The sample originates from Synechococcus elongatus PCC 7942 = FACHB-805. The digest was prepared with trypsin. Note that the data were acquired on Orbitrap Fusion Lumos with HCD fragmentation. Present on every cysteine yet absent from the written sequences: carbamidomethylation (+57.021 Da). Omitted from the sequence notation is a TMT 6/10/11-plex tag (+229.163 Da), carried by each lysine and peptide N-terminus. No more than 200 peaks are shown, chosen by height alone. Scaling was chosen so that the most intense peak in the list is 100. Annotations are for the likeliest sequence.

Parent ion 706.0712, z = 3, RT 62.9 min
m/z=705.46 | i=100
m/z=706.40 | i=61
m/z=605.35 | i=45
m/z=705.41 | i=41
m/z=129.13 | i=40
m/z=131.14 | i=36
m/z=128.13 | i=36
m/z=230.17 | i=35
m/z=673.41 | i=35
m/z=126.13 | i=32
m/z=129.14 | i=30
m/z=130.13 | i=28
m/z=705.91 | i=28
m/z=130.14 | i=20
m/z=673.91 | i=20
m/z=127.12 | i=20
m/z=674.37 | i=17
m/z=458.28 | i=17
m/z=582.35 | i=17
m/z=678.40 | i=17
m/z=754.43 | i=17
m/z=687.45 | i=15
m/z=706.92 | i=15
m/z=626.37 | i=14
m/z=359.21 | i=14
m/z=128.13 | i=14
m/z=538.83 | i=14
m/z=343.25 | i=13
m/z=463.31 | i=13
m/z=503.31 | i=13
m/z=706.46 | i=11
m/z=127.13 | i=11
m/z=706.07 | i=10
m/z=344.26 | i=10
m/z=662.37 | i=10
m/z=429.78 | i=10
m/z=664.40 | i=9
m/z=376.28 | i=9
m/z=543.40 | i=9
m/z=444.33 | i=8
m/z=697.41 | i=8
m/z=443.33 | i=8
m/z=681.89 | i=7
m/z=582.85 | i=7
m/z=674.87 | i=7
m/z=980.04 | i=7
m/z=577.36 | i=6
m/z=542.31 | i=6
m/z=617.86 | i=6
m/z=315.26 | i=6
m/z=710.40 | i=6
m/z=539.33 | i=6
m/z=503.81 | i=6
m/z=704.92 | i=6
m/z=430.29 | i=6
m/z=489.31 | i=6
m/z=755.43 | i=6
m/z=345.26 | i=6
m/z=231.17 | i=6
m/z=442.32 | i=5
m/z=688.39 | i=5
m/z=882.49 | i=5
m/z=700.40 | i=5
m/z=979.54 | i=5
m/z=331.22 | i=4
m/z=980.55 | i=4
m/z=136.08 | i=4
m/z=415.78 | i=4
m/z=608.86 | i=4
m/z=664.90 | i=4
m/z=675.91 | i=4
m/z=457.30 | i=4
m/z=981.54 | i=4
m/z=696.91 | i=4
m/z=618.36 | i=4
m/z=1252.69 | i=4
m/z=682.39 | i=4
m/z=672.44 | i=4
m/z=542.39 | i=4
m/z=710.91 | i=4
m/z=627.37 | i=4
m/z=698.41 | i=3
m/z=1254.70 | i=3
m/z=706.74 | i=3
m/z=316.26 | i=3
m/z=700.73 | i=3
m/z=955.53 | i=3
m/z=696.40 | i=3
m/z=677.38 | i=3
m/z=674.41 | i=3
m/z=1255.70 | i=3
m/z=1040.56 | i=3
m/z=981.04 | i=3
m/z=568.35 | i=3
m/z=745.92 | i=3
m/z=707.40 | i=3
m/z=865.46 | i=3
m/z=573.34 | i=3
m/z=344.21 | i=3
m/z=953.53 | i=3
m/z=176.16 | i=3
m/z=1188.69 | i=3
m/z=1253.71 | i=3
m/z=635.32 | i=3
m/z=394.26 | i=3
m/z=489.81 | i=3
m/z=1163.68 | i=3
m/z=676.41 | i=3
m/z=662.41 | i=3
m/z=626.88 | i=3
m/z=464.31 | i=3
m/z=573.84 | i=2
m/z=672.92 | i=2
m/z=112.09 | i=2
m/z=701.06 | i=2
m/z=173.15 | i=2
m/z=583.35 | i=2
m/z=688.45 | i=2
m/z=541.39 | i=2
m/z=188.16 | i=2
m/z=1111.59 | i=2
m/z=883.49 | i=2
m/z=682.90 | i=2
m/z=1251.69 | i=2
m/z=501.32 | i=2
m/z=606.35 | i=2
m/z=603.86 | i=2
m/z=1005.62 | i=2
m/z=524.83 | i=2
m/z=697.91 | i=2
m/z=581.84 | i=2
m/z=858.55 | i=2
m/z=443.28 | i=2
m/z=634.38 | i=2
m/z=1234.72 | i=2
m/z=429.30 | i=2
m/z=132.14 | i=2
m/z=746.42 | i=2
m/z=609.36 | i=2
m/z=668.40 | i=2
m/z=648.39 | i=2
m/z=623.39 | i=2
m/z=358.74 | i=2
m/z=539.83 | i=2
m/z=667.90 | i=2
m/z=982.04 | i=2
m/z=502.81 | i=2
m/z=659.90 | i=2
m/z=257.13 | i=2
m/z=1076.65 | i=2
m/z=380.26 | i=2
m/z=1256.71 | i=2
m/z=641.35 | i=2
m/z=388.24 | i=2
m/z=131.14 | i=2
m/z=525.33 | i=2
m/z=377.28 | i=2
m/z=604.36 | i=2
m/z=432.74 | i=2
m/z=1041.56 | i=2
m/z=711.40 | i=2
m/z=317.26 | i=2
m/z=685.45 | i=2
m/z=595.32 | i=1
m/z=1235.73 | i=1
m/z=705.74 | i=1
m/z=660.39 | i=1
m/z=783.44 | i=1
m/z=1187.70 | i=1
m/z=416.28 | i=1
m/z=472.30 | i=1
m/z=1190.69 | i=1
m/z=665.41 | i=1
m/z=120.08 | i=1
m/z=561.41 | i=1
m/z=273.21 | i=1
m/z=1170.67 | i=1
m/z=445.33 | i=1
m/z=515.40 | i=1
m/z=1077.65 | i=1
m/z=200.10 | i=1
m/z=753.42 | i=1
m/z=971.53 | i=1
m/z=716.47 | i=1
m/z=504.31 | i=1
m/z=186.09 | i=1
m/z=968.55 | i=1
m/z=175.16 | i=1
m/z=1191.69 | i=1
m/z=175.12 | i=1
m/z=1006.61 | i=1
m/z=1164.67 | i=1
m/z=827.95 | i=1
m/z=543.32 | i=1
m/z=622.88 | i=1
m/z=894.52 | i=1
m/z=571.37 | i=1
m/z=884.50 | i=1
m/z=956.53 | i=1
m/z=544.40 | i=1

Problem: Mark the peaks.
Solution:
- 376.28: y1 +K
- 463.31: y2 +S
- 626.37: y3 +Y
- 697.41: y4 +A
- 754.43: y5 +G
- 882.49: y6 +Q
- 953.53: y7 +A
- 1040.56: y8 +S
- 1111.59: y9 +A
- 716.47: b2 +KE
- 358.74: b2 2+
- 394.26: b3 2+ +A
- 858.55: b4 +A
- 429.78: b4 2+
- 1005.62: b5 +F
- 503.31: b5 2+
- 1076.65: b6 +A
- 538.83: b6 2+
- 1163.68: b7 +S
- 582.35: b7 2+
- 1234.72: b8 +A
- 617.86: b8 2+
- 681.89: b9 2+ +Q
- 710.40: b10 2+ +G
- 745.92: b11 2+ +A
- 865.46: y6-NH3
- 432.74: y6-H2O 2+
- 573.34: b7-H2O 2+
- 608.86: b8-H2O 2+
- 700.40: precursor-NH3 3+
- 706.07: precursor 3+
- 257.13: int AQG
- 120.08: imm. F
- 136.08: imm. Y
- 230.17: cleaved tag
- 126.13: reporter ion
- 127.12: reporter ion
- 127.13: reporter ion
- 128.13: reporter ion
- 128.13: reporter ion
- 129.13: reporter ion
- 129.14: reporter ion
- 130.13: reporter ion
- 130.14: reporter ion
- 131.14: reporter ion
- 131.14: reporter ion
- 132.14: reporter ion 13C
- 231.17: cleaved tag 13C
- 377.28: y1 13C
- 430.29: b4 2+ 13C
- 464.31: y2 13C
- 503.81: b5 2+ 13C
- 504.31: b5 2+ 13C2
- 539.33: b6 2+ 13C
- 539.83: b6 2+ 13C2
- 573.84: b7-H2O 2+ 13C
- 582.85: b7 2+ 13C
- 583.35: b7 2+ 13C2
- 609.36: b8-H2O 2+ 13C
- 618.36: b8 2+ 13C
- 627.37: y3 13C
- 682.39: b9 2+ 13C
- 682.90: b9 2+ 13C2
- 698.41: y4 13C
- 700.73: precursor-NH3 3+ 13C
- 701.06: precursor-NH3 3+ 13C2
- 710.91: b10 2+ 13C
- 711.40: b10 2+ 13C2
- 746.42: b11 2+ 13C
- 755.43: y5 13C
- 883.49: y6 13C
- 884.50: y6 13C2
- 1006.61: b5 13C
- 1041.56: y8 13C
- 1077.65: b6 13C
- 1164.67: b7 13C
- 1235.73: b8 13C

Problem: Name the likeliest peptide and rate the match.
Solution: KEAAFASAQGAYSK (0.99)